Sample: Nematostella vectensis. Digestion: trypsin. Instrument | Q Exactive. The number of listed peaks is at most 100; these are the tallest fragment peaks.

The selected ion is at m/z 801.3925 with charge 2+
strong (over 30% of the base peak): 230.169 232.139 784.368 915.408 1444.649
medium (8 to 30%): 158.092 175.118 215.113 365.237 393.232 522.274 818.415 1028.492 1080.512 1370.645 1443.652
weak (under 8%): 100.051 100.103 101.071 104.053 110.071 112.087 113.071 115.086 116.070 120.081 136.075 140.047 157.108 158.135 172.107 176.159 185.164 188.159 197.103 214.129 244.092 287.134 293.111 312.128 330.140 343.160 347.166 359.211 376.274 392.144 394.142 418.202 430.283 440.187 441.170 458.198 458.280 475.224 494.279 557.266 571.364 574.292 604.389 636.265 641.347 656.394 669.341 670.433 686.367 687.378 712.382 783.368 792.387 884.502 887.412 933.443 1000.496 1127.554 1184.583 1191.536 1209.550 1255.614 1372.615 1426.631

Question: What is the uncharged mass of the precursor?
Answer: 1600.770 Da, the result of (m/z minus 1.00728) times 2.

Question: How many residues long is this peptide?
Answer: Residues: 12.

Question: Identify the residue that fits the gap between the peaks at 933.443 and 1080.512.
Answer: Observed difference: 147.069. Matching residue: phenylalanine (F). Residue mass: 147.068.

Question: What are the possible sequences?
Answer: [TMT6plex]-YEFDMIVGADGR [very high]

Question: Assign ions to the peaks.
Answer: 104.053 -> immonium M, 112.087 -> immonium R-NH3, 120.081 -> immonium F, 136.075 -> immonium Y, 157.108 -> y1-H2O, 158.092 -> y1-NH3, 175.118 -> y1, 214.129 -> y2-H2O, 215.113 -> y2-NH3, 230.169 -> tag ion, 232.139 -> y2, 244.092 -> int GAD, 330.140 -> y3-NH3, 343.160 -> int VGAD, 347.166 -> y3, 365.237 -> a1, 392.144 -> int EFD, 393.232 -> b1, 394.142 -> int FDM, 418.202 -> y4, 458.198 -> y5-NH3, 475.224 -> y5, 494.279 -> a2, 522.274 -> b2, 557.266 -> y6-NH3, 574.292 -> y6, 641.347 -> a3, 669.341 -> b3, 687.378 -> y7, 784.368 -> b4, 792.387 -> precursor-H2O++, 818.415 -> y8, 887.412 -> a5, 915.408 -> b5, 933.443 -> y9, 1000.496 -> a6, 1028.492 -> b6, 1080.512 -> y10, 1127.554 -> b7, 1184.583 -> b8, 1191.536 -> y11-H2O, 1209.550 -> y11, 1255.614 -> b9, 1370.645 -> b10

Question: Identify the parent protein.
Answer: F-actin monooxygenase (NEMVEDRAFT_v1g114150, A7SDB7), residues 213 to 224.

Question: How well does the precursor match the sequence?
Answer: The deviation from the calculated m/z of 801.3952 is -3.4 ppm.

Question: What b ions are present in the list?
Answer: b1, b2, b3, b4, b5, b6, b7, b8, b9 and b10.